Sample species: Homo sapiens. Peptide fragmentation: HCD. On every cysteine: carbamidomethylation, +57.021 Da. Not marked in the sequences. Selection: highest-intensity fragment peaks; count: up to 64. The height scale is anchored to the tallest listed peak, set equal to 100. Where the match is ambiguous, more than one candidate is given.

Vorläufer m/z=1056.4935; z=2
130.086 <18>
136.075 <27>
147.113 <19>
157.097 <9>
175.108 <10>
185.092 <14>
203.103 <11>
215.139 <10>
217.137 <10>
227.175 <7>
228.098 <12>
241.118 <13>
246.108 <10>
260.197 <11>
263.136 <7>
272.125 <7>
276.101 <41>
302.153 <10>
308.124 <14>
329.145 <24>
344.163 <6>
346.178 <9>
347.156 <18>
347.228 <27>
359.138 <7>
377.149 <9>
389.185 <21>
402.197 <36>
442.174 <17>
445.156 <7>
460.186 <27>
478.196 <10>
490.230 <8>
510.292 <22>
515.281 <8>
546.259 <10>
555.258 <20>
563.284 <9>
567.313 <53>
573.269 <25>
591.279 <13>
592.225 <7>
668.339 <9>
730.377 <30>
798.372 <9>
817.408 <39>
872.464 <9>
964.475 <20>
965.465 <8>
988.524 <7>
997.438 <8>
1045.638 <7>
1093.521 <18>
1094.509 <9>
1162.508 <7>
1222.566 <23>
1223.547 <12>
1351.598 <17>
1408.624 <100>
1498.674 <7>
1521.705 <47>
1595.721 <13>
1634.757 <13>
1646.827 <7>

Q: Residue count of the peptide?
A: Its length is 19 residues.

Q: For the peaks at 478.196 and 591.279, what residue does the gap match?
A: That is a gap of 113.083, so it matches leucine or isoleucine (L/I) (residue mass 113.084).

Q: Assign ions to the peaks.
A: y1 (147.113) | y2 (260.197) | y3 (347.228) | y4 (510.292) | y5 (567.313) | y6 (730.377) | y7 (817.408) | y8 (964.475) | y9 (1093.521) | y10 (1222.566) | y11 (1351.598) | y12 (1408.624) | y13 (1521.705) | b2 (203.103) | b4 (347.156) | b5 (478.196) | b6 (591.279) | y1-NH3 (130.086) | b2-H2O (185.092) | b3-H2O (272.125) | b4-H2O (329.145) | b5-H2O (460.186) | b6-H2O (573.269) | a2 (175.108) | a6 (563.284) | int LL (227.175) | int TSG-H2O (228.098) | int TSG (246.108) | int SGM (276.101) | int GML (302.153) | int SYG (308.124) | int TSGM (377.149) | int SGML (389.185) | int GEEE (445.156) | immonium Y (136.075)

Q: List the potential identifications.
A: TTSGMLLGEEEFSYGYSLK - 0.99

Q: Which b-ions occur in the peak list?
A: b2, b4, b5 and b6.

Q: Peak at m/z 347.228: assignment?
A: m/z 347.228 is labelled y3, which refers to the last 3 residues (SLK), charge 1+.

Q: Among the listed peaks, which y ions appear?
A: y1, y2, y3, y4, y5, y6, y7, y8, y9, y10, y11, y12 and y13.